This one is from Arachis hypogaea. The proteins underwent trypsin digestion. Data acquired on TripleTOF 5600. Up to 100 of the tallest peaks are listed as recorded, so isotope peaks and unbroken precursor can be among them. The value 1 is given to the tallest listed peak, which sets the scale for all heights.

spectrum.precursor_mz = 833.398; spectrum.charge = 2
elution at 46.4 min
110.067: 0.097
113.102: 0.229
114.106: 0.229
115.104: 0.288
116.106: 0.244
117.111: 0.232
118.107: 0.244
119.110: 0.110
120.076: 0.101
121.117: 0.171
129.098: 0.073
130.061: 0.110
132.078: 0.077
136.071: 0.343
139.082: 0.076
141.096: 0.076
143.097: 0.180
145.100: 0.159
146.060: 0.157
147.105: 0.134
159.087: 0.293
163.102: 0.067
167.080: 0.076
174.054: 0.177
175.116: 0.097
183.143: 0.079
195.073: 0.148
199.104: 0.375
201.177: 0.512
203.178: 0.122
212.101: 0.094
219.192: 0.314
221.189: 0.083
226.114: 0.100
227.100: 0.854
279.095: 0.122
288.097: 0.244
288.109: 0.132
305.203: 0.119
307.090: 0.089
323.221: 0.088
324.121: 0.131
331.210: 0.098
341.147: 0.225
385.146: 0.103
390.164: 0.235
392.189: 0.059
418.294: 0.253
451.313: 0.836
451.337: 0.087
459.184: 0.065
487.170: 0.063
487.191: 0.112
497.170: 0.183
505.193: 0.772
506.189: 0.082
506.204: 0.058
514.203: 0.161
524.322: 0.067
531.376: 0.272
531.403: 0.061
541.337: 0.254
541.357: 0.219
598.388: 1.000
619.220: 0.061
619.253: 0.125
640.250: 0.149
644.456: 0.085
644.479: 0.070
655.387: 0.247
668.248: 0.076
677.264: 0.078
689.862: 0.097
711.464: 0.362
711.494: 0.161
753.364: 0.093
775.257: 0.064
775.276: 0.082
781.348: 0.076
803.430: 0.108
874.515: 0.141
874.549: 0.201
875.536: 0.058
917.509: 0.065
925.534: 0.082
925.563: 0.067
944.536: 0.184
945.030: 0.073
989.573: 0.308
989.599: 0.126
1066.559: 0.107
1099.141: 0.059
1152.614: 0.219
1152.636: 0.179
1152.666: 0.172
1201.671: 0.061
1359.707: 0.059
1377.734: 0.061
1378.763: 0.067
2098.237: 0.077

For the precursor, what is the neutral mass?
The m/z less the proton mass (1.00728), all multiplied by 2, is 1664.781 Da.

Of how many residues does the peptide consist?
Number of residues: 10.

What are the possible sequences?
* (ac)-MNPEYDYLFK(itraq8) (prob. 0.99)

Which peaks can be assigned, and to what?
451.313 = y_1, 598.388 = y_2, 711.464 = y_3, 874.549 = y_4, 989.573 = y_5, 1152.614 = y_6, 689.862 = y_8^2+, 288.097 = b_2, 514.203 = b_4, 677.264 = b_5, 497.170 = b_4-NH3, 775.257 = b_6-NH3, 341.147 = internal NPE, 390.164 = internal PEY, 505.193 = internal PEYD, 113.102 = tag reporter, 114.106 = tag reporter, 115.104 = tag reporter, 116.106 = tag reporter, 117.111 = tag reporter, 118.107 = tag reporter, 119.110 = tag reporter, 121.117 = tag reporter

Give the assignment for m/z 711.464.
Ion y_3 is the peak at m/z 711.464: the last 3 residues (LFK), charge 1+.

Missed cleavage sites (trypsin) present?
It has none.

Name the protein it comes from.
Ras-related protein (Ahy_A09g045975, A0A445BNK4), residues 1 to 10; the same sequence is also encoded elsewhere (other genes: 2).